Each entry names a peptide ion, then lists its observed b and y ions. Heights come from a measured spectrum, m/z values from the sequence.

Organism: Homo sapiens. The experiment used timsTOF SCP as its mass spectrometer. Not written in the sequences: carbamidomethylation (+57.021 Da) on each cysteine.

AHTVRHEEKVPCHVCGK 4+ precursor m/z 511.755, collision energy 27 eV
209.1033: I = 52 b2
300.6497: I = 63 y5²⁺
351.6934: I = 75 b6²⁺
364.1649: I = 100 y3
380.6651: I = 83 y6²⁺
416.2146: I = 69 b7²⁺
429.1915: I = 32 y7²⁺
463.2333: I = 45 y4
480.7359: I = 83 b8²⁺
544.7834: I = 43 b9²⁺
565.3205: I = 57 b5
594.3176: I = 61 b10²⁺
600.2922: I = 41 y5
607.2944: I = 85 y10²⁺
671.8157: I = 79 y11²⁺
722.8593: I = 74 b12²⁺
760.3229: I = 42 y6
857.3757: I = 38 y7

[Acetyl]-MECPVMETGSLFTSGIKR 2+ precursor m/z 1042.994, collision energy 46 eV
463.1316: I = 77 b3
473.3195: I = 84 y4
560.1843: I = 96 b4
560.3515: I = 40 y5
659.2527: I = 100 b5
661.3992: I = 58 y6
808.4676: I = 75 y7
1008.5837: I = 42 y9
1065.6051: I = 53 y10
1295.6954: I = 88 y12

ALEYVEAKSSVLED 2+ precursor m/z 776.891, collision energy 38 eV
263.0874: I = 28 y2
314.1711: I = 77 b3
376.1714: I = 40 y3
477.2344: I = 100 b4
576.3028: I = 31 b5
649.3039: I = 41 y6
705.3454: I = 39 b6
776.3825: I = 41 b7
777.3989: I = 84 y7
848.4360: I = 43 y8
977.4786: I = 51 y9
991.5095: I = 20 b9
1076.5470: I = 46 y10
1078.5415: I = 35 b10

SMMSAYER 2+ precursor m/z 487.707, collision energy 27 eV
219.0798: I = 15 b2
304.1616: I = 19 y2
350.1203: I = 13 b3
437.1523: I = 9 b4
467.2249: I = 26 y3
538.2620: I = 60 y4
625.2940: I = 93 y5
756.3345: I = 100 y6
887.3750: I = 10 y7

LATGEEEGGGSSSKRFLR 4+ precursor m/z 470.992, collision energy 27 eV
286.1761: I = 36 b3
288.2030: I = 41 y2
343.1976: I = 39 b4
403.7534: I = 37 y6²⁺
435.2714: I = 52 y3
447.2694: I = 100 y7²⁺
472.2402: I = 31 b5
490.7854: I = 29 y8²⁺
519.2961: I = 82 y9²⁺
547.8069: I = 48 y10²⁺
576.3176: I = 93 y11²⁺
601.2828: I = 22 b6
640.8389: I = 54 y12²⁺
705.3602: I = 36 y13²⁺
798.3923: I = 25 y15²⁺